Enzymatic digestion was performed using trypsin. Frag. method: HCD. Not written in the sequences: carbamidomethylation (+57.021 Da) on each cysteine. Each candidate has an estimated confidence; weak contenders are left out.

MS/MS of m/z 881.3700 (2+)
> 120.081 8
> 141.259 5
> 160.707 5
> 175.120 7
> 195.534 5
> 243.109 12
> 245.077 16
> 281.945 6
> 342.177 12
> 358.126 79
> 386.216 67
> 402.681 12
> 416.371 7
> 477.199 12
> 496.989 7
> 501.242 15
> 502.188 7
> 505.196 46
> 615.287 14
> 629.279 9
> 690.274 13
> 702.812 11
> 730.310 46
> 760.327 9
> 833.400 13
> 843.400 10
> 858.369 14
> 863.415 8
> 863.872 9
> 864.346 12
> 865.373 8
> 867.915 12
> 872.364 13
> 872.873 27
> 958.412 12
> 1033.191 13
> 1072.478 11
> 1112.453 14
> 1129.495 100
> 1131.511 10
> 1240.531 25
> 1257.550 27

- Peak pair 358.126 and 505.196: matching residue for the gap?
  Taking the difference yields 147.070, in agreement with phenylalanine (F), residue mass 147.068.

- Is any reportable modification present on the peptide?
  Yes. To report: acetylation on the N-terminus.

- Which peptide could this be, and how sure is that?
    [Acetyl]-AEDFQGNDLDNDPNR: 99%

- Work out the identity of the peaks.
  175.120 y_1 | 386.216 y_3 | 501.242 y_4 | 615.287 y_5 | 730.310 y_6 | 843.400 y_7 | 1072.478 y_9 | 1129.495 y_10 | 1257.550 y_11 | 629.279 y_11²⁺ | 702.812 y_12²⁺ | 760.327 y_13²⁺ | 358.126 b_3 | 505.196 b_4 | 690.274 b_6 | 1240.531 y_11-NH3 | 477.199 a_4 | 872.364 prec-H2O²⁺ | 245.077 int. ED | 120.081 immonium F

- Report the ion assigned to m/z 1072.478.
  The peak at m/z 1072.478 is y_9: the last 9 residues (NDLDNDPNR), charge 1+.

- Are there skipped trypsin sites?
  Zero.